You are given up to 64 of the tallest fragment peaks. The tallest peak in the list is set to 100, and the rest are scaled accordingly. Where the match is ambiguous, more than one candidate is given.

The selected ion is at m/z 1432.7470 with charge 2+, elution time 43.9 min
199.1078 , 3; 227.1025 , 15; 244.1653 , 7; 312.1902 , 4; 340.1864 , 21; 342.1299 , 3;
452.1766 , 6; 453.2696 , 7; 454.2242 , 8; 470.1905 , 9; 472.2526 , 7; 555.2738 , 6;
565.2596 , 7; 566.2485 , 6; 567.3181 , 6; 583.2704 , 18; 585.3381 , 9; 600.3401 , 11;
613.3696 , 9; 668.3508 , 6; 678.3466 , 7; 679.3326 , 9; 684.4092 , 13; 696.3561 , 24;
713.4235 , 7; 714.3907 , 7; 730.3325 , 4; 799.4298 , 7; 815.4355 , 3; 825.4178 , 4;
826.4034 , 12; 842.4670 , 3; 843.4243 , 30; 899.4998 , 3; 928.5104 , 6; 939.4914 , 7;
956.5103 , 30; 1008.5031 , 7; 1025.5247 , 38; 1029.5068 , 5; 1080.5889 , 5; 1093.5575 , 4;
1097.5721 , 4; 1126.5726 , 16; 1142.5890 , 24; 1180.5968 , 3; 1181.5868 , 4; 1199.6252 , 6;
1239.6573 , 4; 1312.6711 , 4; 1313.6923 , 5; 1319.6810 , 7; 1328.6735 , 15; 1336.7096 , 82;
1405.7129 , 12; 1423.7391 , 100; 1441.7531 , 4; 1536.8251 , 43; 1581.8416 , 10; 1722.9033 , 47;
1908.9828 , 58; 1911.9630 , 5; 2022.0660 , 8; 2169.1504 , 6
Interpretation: ENPEIIFIWWISPLTPEDVLNNPK, 99%
PTMs: none
Matched intensity: 86%
Cleavages seen: 17 of 23
Order taken from the database: E1-E4, P16-E17, P23-K24
Peak labels:
TP internal 199.11
PE internal 227.10
y2 244.17
PLT internal 312.19
PEI internal 340.19
PED internal 342.13
b4-18 452.18
PEII internal 453.27
b4 470.19
y4 472.25
a5 555.27
b5-18 565.26
b5-17 566.25
b5 583.27
y5 585.34
PEIIF internal 600.34
b6-18 678.35
b6-17 679.33
y6 684.41
b6 696.36
PEIIFI internal 713.42
y7 799.43
b7-18 825.42
b7-17 826.40
b7 843.42
a8 928.51
b8 956.51
y9-17 1008.50
y9 1025.52
y10 1126.57
b9 1142.59
y11 1239.66
y12-17 1319.68
b10 1328.67
y12 1336.71
y13 1423.74
b11 1441.75
y14 1536.83
y15 1722.90
y16 1908.98
y17 2022.07
y18 2169.15

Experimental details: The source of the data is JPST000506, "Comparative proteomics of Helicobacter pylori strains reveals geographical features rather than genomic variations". Sample conditions: organism: Helicobacter pylori. Digestion enzyme: trypsin.